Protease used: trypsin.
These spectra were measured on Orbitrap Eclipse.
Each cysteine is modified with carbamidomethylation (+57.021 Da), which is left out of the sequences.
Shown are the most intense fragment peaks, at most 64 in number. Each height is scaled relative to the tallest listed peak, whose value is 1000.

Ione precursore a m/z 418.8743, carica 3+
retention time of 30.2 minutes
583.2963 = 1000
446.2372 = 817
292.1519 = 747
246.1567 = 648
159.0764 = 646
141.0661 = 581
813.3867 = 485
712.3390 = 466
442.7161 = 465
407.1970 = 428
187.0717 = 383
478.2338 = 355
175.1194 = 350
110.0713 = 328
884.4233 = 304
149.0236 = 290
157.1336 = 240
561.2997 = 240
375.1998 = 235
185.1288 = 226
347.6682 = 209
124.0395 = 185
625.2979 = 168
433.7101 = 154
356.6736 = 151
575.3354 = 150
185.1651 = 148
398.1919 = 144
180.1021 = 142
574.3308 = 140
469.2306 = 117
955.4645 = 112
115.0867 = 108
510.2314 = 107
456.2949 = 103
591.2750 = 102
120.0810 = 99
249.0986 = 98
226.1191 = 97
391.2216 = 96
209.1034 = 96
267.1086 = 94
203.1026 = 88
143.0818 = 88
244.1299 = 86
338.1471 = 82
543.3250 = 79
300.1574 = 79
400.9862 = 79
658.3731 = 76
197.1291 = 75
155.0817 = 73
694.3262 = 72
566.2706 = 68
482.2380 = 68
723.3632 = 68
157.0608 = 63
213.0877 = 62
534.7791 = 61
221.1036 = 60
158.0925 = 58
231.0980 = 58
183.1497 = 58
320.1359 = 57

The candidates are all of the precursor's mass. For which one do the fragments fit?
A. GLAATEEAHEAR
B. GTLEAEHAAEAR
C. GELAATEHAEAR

Answer C: GELAATEHAEAR. How many b and y ions match? 7 for A, 5 for B and 17 for C.

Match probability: 0.99
Fragment matches:
175.1194: y1
246.1567: y2
375.1998: y3
446.2372: y4
583.2963: y5
292.1519: y5++
712.3390: y6
356.6736: y6++
813.3867: y7
407.1970: y7++
884.4233: y8
442.7161: y8++
955.4645: y9
478.2338: y9++
534.7791: y10++
187.0717: b2
300.1574: b3
158.0925: y1-NH3
566.2706: y5-NH3
694.3262: y6-H2O
347.6682: y6-H2O++
398.1919: y7-H2O++
433.7101: y8-H2O++
469.2306: y9-H2O++
159.0764: a2
115.0867: internal AA-CO
143.0818: internal AA
157.1336: internal LA-CO
185.1288: internal LA
203.1026: internal TE-CO
209.1034: internal HA
213.0877: internal TE-H2O
226.1191: internal AAT-H2O
231.0980: internal TE
244.1299: internal AAT
249.0986: internal EH-H2O
267.1086: internal EH
320.1359: internal EHA-H2O
338.1471: internal EHA
110.0713: imm. H